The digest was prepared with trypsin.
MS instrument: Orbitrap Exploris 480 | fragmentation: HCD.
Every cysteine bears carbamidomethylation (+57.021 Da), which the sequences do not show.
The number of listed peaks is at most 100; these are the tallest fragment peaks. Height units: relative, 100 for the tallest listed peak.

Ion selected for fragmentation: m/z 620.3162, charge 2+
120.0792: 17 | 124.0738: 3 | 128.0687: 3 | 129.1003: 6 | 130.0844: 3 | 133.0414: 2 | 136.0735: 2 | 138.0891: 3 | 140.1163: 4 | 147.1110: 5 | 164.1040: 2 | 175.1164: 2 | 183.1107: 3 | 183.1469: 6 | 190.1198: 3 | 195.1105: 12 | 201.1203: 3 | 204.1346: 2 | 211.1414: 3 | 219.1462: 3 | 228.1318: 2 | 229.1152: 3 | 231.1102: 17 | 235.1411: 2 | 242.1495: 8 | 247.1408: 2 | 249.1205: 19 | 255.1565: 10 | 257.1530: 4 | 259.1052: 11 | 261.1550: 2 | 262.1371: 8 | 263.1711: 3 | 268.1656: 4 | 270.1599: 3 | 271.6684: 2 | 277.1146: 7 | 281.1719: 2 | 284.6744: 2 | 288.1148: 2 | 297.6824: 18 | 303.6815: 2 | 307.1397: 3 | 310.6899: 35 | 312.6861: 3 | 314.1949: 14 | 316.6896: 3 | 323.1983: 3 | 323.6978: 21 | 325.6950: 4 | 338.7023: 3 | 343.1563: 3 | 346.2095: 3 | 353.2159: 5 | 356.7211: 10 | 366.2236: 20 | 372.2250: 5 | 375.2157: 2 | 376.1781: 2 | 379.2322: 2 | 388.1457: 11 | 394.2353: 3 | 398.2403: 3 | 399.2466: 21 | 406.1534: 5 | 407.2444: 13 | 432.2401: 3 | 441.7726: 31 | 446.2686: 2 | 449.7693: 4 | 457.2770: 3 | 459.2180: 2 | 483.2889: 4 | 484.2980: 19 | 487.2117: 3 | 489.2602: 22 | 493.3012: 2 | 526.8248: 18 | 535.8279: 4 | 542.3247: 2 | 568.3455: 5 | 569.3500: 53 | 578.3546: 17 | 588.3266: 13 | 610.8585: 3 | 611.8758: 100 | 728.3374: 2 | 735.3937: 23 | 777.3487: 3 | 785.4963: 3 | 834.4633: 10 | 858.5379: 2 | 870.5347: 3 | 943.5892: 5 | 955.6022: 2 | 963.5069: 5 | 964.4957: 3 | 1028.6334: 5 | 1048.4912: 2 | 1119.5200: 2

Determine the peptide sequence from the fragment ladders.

Precursor m/z 620.3162 at 2+ works out to 1238.618 Da neutral mass.

For the y series, read from the C-terminus and start from water plus a proton (19.018):
y1 147.1110: +128.0932 = K
y2 262.1371: +115.0261 = D
y3 375.2157: +113.0786 = L/I
y4 432.2401: +57.0244 = G
y5 489.2602: +57.0201 = G
y6 588.3266: +99.0664 = V
y7 735.3937: +147.0671 = F
y8 834.4633: +99.0696 = V
y9 963.5069: +129.0436 = E
Subtracting the last y ion from MH+: 276.12 = tentatively E + F, order unknown

Starting from a proton (1.007), the b series reads from the N-terminus:
b2 277.1146: +276.1073 = tentatively E + F, order unknown
b3 406.1534: +129.0388 = E

Putting the steps together: [gap 276.1073]EVFVGGLDK. This is not a full sequence. L stands for leucine or isoleucine, which have the same mass.

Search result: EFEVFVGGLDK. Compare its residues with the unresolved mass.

EF accounts for the 276.1073 gap (calc. 276.111).
Total: 1238.618 Da calculated, 1238.618 Da from the precursor.

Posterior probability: 99%
Peak labels:
147.1110 y1
262.1371 y2
375.2157 y3
432.2401 y4
489.2602 y5
588.3266 y6
735.3937 y7
834.4633 y8
963.5069 y9
277.1146 b2
406.1534 b3
129.1003 y1-H2O
130.0844 y1-NH3
259.1052 b2-H2O
388.1457 b3-H2O
487.2117 b4-H2O
249.1205 a2
228.1318 int. GGL
343.1563 int. GGLD
346.2095 int. VFV
120.0792 imm F